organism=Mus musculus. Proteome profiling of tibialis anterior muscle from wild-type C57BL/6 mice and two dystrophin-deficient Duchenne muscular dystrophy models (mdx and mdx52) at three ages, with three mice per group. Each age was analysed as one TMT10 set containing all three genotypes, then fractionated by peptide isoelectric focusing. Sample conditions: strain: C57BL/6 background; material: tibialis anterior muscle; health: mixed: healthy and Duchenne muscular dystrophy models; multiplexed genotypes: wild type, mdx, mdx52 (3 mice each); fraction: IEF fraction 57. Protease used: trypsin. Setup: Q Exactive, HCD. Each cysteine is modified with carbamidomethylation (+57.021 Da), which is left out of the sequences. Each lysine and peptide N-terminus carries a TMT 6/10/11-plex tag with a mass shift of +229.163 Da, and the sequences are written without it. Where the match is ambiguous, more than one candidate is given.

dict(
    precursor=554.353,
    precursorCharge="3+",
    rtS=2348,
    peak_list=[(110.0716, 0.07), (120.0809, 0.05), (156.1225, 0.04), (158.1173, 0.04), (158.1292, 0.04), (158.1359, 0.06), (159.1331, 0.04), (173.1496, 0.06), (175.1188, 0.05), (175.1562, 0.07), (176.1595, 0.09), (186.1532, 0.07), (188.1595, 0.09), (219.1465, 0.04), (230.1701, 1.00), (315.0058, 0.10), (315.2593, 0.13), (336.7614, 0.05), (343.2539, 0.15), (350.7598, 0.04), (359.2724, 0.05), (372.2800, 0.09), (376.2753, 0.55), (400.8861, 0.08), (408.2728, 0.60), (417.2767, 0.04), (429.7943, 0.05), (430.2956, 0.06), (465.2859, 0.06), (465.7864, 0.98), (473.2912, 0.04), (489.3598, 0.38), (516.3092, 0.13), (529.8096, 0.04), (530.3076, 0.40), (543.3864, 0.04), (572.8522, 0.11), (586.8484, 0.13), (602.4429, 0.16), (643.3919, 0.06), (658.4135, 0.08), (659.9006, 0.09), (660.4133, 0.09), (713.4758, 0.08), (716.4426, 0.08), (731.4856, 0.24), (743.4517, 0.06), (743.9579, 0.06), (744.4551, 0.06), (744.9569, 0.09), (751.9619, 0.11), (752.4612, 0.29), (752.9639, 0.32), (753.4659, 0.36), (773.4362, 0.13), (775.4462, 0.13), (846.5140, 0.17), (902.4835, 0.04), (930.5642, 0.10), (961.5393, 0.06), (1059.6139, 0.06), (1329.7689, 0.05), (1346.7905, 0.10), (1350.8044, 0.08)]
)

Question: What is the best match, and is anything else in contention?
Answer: LKDDEILK
Chance of being right: 0.95

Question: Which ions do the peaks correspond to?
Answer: 376.2753 y1; 489.3598 y2; 602.4429 y3; 731.4856 y4; 846.5140 y5; 961.5393 y6; 659.9006 y7^2; 343.2539 b1; 350.7598 b2^2; 408.2728 b3^2; 930.5642 b4; 465.7864 b4^2; 1059.6139 b5; 530.3076 b5^2; 586.8484 b6^2; 643.3919 b7^2; 713.4758 y4-H2O; 315.2593 a1; 473.2912 KD internal; 230.1701 intact tag

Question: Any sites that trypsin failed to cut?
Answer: Missed cleavage count: 1; located after K2.

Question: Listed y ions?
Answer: y1, y2, y3, y4, y5, y6 and y7.

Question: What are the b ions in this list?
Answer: b1, b2, b3, b4, b5, b6 and b7.